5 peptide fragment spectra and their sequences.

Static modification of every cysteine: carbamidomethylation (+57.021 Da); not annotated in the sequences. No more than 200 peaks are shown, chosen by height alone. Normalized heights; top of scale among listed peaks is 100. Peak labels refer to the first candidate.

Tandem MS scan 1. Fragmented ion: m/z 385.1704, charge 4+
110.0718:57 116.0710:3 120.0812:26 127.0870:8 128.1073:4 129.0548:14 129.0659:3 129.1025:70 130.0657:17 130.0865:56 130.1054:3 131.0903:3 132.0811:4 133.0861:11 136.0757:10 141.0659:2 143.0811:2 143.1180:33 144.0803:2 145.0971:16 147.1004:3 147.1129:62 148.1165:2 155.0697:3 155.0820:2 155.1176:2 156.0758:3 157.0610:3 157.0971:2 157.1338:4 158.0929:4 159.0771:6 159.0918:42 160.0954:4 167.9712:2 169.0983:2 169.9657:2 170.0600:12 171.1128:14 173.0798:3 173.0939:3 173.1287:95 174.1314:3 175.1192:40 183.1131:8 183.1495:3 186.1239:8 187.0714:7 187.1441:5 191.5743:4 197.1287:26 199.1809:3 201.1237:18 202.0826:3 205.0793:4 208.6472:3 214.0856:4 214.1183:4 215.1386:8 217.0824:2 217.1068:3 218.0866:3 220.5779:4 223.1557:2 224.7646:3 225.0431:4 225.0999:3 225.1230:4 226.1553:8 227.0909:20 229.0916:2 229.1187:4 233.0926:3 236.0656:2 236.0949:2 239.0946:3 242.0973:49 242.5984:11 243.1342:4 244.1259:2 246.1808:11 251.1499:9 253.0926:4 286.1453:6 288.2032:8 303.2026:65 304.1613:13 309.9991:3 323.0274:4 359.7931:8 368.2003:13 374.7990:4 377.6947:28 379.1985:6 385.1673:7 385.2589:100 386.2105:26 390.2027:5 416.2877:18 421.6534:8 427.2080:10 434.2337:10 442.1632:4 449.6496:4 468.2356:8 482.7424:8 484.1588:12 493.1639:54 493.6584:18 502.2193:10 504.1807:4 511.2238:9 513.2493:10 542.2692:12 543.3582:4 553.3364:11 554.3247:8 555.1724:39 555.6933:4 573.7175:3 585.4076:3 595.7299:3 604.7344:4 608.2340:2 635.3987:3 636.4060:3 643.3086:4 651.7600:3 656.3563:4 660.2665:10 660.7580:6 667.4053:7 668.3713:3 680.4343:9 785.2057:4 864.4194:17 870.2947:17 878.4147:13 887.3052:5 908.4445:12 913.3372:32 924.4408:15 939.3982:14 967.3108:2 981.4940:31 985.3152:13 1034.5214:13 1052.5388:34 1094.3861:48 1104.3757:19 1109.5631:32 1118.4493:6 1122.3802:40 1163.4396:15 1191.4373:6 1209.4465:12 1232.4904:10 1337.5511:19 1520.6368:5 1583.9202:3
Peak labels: 147.11 -> y1 +K, 246.18 -> y2 +V, 303.20 -> y3 +G, 416.29 -> y4 +L, 208.65 -> y4++, 668.37 -> y6 +DH, 511.22 -> y8++ +WE[+37.9469], 1337.55 -> y11 +SND, 201.12 -> b2 +SL, 870.29 -> b7, 985.32 -> b8 +D, 1122.38 -> b9 +H, 129.10 -> y1-H2O, 130.09 -> y1-NH3, 502.22 -> y8-H2O++, 1118.45 -> y9-H2O, 1232.49 -> y10-H2O, 660.27 -> y11-H2O++, 660.76 -> y11-NH3++, 183.11 -> b2-H2O, 967.31 -> b8-H2O, 1104.38 -> b9-H2O, 173.13 -> a2, 1094.39 -> a9, 385.17 -> parent++++, 110.07 -> immonium H, 159.09 -> immonium W, 130.11 -> y1-H2O iso1, 131.09 -> y1-NH3 iso1, 148.12 -> y1 iso1, 160.10 -> immonium W iso1, 174.13 -> a2 iso1
Potential peptides:
- SLSNDWEDHLGVK + a calcium ion in place of two protons (+37.947 Da) (site open), highly likely, 90%

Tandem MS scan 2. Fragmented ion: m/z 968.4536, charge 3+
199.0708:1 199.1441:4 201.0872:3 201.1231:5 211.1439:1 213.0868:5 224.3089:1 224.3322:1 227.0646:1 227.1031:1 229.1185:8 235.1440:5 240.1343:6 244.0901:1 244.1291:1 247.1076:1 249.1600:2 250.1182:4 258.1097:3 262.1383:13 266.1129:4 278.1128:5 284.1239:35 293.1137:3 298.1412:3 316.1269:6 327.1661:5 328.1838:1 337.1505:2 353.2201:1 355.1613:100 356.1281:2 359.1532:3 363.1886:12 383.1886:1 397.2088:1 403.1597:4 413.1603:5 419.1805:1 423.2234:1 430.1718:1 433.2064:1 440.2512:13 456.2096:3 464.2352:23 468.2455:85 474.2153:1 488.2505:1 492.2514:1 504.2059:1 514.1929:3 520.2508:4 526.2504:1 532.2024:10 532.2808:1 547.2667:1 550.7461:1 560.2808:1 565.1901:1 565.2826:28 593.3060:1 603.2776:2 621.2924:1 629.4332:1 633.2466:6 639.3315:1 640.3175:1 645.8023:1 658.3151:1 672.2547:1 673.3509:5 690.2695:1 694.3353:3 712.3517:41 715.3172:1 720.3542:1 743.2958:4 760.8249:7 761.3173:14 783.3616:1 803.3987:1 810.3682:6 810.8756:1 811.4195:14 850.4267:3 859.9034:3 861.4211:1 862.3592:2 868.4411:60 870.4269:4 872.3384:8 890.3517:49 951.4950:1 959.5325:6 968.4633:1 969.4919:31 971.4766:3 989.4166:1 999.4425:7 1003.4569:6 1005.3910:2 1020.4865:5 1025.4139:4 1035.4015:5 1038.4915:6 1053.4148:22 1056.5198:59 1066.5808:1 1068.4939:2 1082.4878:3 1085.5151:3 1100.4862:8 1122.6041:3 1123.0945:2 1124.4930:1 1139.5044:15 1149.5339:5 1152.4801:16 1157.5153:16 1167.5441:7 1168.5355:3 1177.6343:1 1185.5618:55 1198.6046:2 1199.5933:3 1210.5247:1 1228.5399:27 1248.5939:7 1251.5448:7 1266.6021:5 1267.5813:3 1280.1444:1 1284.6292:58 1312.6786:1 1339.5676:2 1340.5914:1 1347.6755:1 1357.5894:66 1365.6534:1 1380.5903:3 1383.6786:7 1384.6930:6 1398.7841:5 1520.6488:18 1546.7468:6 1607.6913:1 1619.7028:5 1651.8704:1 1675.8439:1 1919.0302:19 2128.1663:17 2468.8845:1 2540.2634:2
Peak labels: 262.14 -> y2 +DK, 363.19 -> y3 +T, 464.24 -> y4 +T, 565.28 -> y5 +T, 712.35 -> y6 +F, 811.42 -> y7 +V, 868.44 -> y8 +G, 1056.52 -> y10 +ST, 1185.56 -> y11 +E, 1284.63 -> y12 +V, 1546.75 -> y14 +YV, 213.09 -> b2 +DP, 284.12 -> b3 +A, 355.16 -> b4 +A, 468.25 -> b5 +I, 783.36 -> b7 +PW[+31.9898], 999.44 -> b9 +SE, 1100.49 -> b10 +T, 1157.52 -> b11 +G, 1228.54 -> b12 +A, 1357.59 -> b13 +E, 1520.65 -> b14 +Y, 244.13 -> y2-H2O, 547.27 -> y5-H2O, 694.34 -> y6-H2O, 397.21 -> y7-H2O++, 850.43 -> y8-H2O, 520.25 -> y10-NH3++, 1167.54 -> y11-H2O, 266.11 -> b3-H2O, 337.15 -> b4-H2O, 1082.49 -> b10-H2O, 1139.50 -> b11-H2O, 1210.52 -> b12-H2O, 1339.57 -> b13-H2O, 327.17 -> a4, 440.25 -> a5, 199.14 -> int. VV, 201.09 -> int. AE, 201.12 -> int. VE-CO, 211.14 -> int. IP, 229.12 -> int. VE, 240.13 -> int. PAA, 258.11 -> int. GAE, 293.11 -> int. EY, 316.13 -> int. PW[+31.9898], 328.18 -> int. VVE, 353.22 -> int. PAAI, 359.15 -> int. ETGA, 403.16 -> int. PW[+31.9898]S, 532.20 -> int. PW[+31.9898]SE, 633.25 -> int. PW[+31.9898]SET, 690.27 -> int. PW[+31.9898]SETG
Potential peptides:
- DPAAIPW[+31.9898]SETGAEYVVESTGVFTTTDK, highly likely, 85%

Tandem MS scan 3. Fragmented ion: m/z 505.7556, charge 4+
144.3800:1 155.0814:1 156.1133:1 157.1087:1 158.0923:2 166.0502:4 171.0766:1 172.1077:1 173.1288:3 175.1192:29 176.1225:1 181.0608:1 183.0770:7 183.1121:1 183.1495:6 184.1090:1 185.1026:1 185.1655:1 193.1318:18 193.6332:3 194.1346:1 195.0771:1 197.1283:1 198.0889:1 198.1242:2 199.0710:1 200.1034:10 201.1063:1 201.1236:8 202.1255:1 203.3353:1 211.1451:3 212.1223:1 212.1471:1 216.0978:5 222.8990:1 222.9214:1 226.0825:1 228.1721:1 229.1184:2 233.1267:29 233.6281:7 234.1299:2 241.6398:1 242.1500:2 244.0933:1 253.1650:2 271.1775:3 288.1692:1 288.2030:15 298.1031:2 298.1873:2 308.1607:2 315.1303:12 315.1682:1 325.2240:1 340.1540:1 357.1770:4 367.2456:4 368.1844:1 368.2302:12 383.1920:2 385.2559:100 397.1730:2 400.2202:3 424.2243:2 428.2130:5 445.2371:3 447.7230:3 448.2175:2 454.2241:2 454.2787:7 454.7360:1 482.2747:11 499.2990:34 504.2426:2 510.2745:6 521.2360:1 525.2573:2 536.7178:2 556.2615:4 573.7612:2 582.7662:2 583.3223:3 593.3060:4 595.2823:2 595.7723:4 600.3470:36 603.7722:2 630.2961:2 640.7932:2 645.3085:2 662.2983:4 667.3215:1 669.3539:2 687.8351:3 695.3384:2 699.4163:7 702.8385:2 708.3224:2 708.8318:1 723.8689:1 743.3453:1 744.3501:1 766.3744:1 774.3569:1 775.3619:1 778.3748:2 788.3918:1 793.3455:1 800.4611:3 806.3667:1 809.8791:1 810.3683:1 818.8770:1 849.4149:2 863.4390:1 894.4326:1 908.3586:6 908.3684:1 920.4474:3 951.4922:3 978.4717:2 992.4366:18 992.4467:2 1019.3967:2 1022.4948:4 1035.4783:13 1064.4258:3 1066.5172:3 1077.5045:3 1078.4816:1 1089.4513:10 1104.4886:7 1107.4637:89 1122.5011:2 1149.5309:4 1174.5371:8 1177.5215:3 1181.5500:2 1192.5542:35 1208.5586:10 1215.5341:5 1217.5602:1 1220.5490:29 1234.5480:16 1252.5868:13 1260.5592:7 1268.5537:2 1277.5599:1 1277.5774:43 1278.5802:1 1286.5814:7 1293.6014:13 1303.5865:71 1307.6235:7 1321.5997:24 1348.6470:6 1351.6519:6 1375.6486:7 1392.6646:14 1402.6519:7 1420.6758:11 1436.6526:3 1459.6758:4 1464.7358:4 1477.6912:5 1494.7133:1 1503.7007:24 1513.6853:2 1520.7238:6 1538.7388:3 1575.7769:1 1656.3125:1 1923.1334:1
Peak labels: 175.12 -> y1 +R, 288.20 -> y2 +I, 385.26 -> y3 +P, 193.13 -> y3++, 499.30 -> y4 +N, 600.35 -> y5 +T, 699.42 -> y6 +V, 800.46 -> y7 +T, 1066.52 -> y9 +D[+37.9469]L, 1181.55 -> y10 +D, 1252.59 -> y11 +A, 1351.65 -> y12 +V, 1464.74 -> y13 +L, 200.10 -> b2 +AQ, 315.13 -> b3 +D, 428.21 -> b4 +I, 669.35 -> b6 +QL, 1107.46 -> b10, 1220.55 -> b11 +L, 1321.60 -> b12 +T, 1420.68 -> b13 +V, 157.11 -> y1-H2O, 158.09 -> y1-NH3, 271.18 -> y2-NH3, 367.25 -> y3-H2O, 368.23 -> y3-NH3, 482.27 -> y4-NH3, 241.64 -> y4-NH3++, 583.32 -> y5-NH3, 582.77 -> y10-NH3++, 667.32 -> y12-H2O++, 723.87 -> y13-H2O++, 1575.78 -> y14-NH3, 788.39 -> y14-NH3++, 183.08 -> b2-NH3, 298.10 -> b3-NH3, 1089.45 -> b10-H2O, 1303.59 -> b12-H2O, 1402.65 -> b13-H2O, 1503.70 -> b14-H2O, 172.11 -> a2, 400.22 -> a4, 1192.55 -> a11, 1293.60 -> a12, 1392.66 -> a13, 173.13 -> int. TV-CO, 183.11 -> int. TV-H2O, 183.15 -> int. PI-CO, 198.09 -> int. TN-H2O, 201.12 -> int. TV, 211.15 -> int. PI, 216.10 -> int. TN, 229.12 -> int. DI, 242.15 -> int. IQ, 244.09 -> int. QD, 315.17 -> int. VTN, 357.18 -> int. QDI, 176.12 -> y1 iso1, 193.63 -> y3++ iso1, 194.13 -> y3++ iso2, 201.11 -> b2 iso1, 202.13 -> int. TV iso1, 212.15 -> int. PI iso1
Potential peptides:
- AQDIQLVADDLTVTNPIR and a calcium ion in place of two protons (+37.947 Da), position not fixed by the fragments, highly likely, 90%

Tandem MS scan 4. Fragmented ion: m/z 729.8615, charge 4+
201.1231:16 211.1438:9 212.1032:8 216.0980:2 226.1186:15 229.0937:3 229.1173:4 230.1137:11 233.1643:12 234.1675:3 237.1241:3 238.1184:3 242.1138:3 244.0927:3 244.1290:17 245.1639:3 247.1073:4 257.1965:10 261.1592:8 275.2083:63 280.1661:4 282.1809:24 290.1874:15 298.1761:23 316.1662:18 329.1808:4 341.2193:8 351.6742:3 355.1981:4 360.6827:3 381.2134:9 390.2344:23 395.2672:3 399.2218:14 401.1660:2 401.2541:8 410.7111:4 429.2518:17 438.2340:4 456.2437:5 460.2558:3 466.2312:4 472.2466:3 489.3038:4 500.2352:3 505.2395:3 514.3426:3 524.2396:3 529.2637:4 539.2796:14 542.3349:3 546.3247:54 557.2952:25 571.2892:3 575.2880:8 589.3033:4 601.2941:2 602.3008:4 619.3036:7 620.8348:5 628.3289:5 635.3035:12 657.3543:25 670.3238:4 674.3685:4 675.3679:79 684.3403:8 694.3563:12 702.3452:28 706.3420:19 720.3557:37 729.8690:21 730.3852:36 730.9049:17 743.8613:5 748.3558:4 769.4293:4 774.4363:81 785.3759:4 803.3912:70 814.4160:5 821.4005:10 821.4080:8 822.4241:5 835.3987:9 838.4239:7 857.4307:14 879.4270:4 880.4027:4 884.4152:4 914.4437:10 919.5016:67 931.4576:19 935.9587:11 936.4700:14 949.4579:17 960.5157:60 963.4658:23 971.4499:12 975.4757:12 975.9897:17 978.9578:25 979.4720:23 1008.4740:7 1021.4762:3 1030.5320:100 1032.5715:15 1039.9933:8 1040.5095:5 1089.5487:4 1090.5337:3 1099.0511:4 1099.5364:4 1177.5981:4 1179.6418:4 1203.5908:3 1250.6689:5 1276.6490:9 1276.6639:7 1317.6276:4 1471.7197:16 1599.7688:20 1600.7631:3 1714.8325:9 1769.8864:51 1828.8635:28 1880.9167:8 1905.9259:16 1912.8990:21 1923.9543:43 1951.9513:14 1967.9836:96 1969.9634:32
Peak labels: 275.21 -> y2 +KK, 390.23 -> y3 +D, 489.30 -> y4 +V, 546.32 -> y5 +G, 675.37 -> y6 +E, 774.44 -> y7 +V, 960.52 -> y8 +W, 670.32 -> y11++ +NNE[+21.9819], 1599.77 -> y13 +FI, 1769.89 -> y15 +GL, 935.96 -> y16++ +T, 1967.98 -> y17 +P, 1099.05 -> y19++ +TQ, 298.18 -> b3 +TPV, 399.22 -> b4 +T, 456.24 -> b5 +G, 557.30 -> b6 +T, 720.36 -> b7 +Y, 821.40 -> b8 +T, 949.46 -> b9 +Q, 257.20 -> y2-H2O, 657.35 -> y6-H2O, 329.18 -> y6-H2O++, 472.25 -> y8-NH3++, 975.99 -> y17-NH3++, 1090.53 -> y19-NH3++, 280.17 -> b3-H2O, 381.21 -> b4-H2O, 438.23 -> b5-H2O, 539.28 -> b6-H2O, 702.35 -> b7-H2O, 803.39 -> b8-H2O, 931.46 -> b9-H2O, 729.87 -> parent++++, 201.12 -> int. VT, 212.10 -> int. TQ-H2O, 226.12 -> int. QP, 229.09 -> int. NN, 229.12 -> int. VE, 230.11 -> int. TQ, 233.16 -> int. LF-CO, 244.13 -> int. DK, 261.16 -> int. LF, 355.20 -> int. PVTG, 401.17 -> int. EGVD, 234.17 -> int. LF-CO iso1, 1600.76 -> y13 iso1
Potential peptides:
- TPVTGTYTQPTGLFINNEWVEGVDKK, carrying a sodium ion in place of a proton (+21.982 Da) at an undetermined site, highly likely, 90%

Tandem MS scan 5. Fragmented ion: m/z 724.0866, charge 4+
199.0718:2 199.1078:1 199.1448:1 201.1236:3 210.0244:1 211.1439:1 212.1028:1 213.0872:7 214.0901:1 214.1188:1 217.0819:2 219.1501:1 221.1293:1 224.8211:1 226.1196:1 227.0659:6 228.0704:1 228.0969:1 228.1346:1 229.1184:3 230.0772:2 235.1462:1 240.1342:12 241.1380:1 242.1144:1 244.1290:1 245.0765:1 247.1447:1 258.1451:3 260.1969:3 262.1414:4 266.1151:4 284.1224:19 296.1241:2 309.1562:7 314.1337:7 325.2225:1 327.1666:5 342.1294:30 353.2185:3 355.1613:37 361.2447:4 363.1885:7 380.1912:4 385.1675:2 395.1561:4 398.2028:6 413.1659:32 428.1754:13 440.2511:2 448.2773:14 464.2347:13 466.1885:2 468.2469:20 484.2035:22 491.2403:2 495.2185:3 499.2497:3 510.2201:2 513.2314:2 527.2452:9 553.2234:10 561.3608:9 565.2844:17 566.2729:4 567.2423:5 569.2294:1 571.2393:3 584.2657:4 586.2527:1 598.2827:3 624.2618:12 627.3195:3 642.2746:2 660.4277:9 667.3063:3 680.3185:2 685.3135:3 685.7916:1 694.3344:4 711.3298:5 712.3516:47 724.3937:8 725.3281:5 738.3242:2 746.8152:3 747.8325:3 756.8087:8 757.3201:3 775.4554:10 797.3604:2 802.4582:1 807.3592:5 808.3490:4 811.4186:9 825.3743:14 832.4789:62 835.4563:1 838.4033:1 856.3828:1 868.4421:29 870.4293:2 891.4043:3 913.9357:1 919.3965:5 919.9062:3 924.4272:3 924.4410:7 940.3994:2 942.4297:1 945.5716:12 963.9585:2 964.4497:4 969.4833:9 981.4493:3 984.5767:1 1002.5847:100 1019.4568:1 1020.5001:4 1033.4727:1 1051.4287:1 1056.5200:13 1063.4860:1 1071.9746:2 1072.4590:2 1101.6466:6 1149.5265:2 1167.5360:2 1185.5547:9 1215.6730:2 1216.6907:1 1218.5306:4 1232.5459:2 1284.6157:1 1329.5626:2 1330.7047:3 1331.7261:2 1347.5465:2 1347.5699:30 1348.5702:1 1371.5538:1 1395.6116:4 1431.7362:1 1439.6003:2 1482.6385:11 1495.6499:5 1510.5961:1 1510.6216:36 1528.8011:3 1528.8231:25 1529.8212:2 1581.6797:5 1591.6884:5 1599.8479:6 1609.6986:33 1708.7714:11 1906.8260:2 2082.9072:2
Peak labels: 262.14 -> y2 +DK, 363.19 -> y3 +T, 464.23 -> y4 +T, 565.28 -> y5 +T, 712.35 -> y6 +F, 811.42 -> y7 +V, 868.44 -> y8 +G, 969.48 -> y9 +T, 1056.52 -> y10 +S, 1185.55 -> y11 +E, 1284.62 -> y12 +V, 1071.97 -> y20++, 213.09 -> b2 +DP, 284.12 -> b3 +A, 355.16 -> b4 +A, 468.25 -> b5 +I, 838.40 -> b8 +PWS, 1218.53 -> b12, 1347.57 -> b13 +E, 1510.62 -> b14 +Y, 1609.70 -> b15 +V, 1708.77 -> b16 +V, 2082.91 -> b20, 244.13 -> y2-H2O, 694.33 -> y6-H2O, 1167.54 -> y11-H2O, 1019.46 -> y19-H2O++, 1063.49 -> y20-NH3++, 266.12 -> b3-H2O, 1072.46 -> b10-H2O, 1329.56 -> b13-H2O, 1591.69 -> b15-H2O, 1906.83 -> b18-H2O, 327.17 -> a4, 440.25 -> a5, 240.13 -> int. PAA, 258.15 -> int. TGV, 353.22 -> int. PAAI, 214.09 -> b2 iso1, 241.14 -> int. PAA iso1, 1348.57 -> b13 iso1
Potential peptides:
- DPAAIPWSETGAEYVVESTGVFTTTDK and a sodium ion in place of a proton (+21.982 Da), position not fixed by the fragments, highly likely, 90%

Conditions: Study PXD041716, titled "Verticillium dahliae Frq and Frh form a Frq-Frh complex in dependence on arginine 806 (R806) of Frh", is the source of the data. The sample under study is from Verticillium dahliae JR2. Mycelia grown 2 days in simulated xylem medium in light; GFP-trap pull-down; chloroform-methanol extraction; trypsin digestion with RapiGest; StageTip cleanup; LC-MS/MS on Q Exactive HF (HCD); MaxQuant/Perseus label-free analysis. Cleavage enzyme: trypsin. Acquired on Q Exactive HF. Fragment peaks have been charge-reduced to 1+ wherever their charge could be determined.